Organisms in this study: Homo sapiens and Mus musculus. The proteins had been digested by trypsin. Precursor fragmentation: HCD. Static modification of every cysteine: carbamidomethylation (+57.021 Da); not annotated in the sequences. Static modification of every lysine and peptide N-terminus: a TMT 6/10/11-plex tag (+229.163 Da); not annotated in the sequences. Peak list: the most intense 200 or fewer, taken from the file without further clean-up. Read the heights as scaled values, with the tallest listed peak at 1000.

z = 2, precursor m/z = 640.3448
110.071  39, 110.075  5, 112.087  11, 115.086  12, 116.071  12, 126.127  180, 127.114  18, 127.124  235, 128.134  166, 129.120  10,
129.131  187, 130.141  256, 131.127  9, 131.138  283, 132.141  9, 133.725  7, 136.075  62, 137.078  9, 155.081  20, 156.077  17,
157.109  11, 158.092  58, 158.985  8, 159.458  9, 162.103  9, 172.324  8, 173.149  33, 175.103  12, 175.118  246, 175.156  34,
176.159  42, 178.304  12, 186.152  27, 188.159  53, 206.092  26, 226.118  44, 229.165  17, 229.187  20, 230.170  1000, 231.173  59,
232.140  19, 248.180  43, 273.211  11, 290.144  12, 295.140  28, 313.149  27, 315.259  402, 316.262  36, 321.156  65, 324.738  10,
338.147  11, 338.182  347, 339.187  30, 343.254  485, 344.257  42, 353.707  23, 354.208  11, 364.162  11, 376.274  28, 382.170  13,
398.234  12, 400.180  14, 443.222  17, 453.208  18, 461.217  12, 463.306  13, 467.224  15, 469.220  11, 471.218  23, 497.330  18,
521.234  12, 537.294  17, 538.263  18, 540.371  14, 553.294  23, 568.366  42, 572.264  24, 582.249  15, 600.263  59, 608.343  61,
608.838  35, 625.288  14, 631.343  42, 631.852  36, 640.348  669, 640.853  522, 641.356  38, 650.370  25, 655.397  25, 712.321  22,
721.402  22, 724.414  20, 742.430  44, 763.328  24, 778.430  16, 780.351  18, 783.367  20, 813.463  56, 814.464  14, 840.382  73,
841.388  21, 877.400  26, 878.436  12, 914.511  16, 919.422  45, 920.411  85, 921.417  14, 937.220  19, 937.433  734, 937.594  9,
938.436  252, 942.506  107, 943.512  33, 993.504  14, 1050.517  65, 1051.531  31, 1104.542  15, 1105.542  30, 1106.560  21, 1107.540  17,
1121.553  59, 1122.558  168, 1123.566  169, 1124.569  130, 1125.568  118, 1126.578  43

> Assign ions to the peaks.
175.118 (y1+) | 338.182 (y2+) | 467.224 (y3+) | 538.263 (y4+) | 625.288 (y5+) | 313.149 (y5++) | 712.321 (y6+) | 783.367 (y7+) | 840.382 (y8+) | 937.433 (y9+) | 469.220 (y9++) | 343.254 (b1+) | 497.330 (b3+) | 568.366 (b4+) | 655.397 (b5+) | 742.430 (b6+) | 813.463 (b7+) | 942.506 (b8+) | 157.109 (y1-H2O+) | 158.092 (y1-NH3+) | 321.156 (y2-NH3+) | 521.234 (y4-NH3+) | 919.422 (y9-H2O+) | 920.411 (y9-NH3+) | 724.414 (b6-H2O+) | 315.259 (a1+) | 540.371 (a4+) | 914.511 (a8+) | 631.343 (precursor-H2O++) | 640.348 (precursor++) | 155.081 (internal-PG) | 226.118 (internal-PGA) | 400.180 (internal-PGASS) | 471.218 (internal-PGASSA) | 112.087 (imm(R-NH3)) | 136.075 (imm(Y)) | 230.170 (tag ion) | 126.127 (tag reporter) | 127.124 (tag reporter) | 128.134 (tag reporter) | 129.131 (tag reporter) | 130.141 (tag reporter) | 131.138 (tag reporter) | 132.141 (tag reporter isotope) | 137.078 (imm(Y) isotope) | 231.173 (tag ion isotope) | 316.262 (a1+ isotope) | 339.187 (y2+ isotope) | 344.257 (b1+ isotope) | 640.853 (precursor++ isotope) | 641.356 (precursor++ 2nd isotope) | 814.464 (b7+ isotope) | 841.388 (y8+ isotope) | 921.417 (y9-NH3+ isotope) | 938.436 (y9+ isotope) | 943.512 (b8+ isotope)

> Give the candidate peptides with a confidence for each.
1. LPGASSAEYR, probability 99%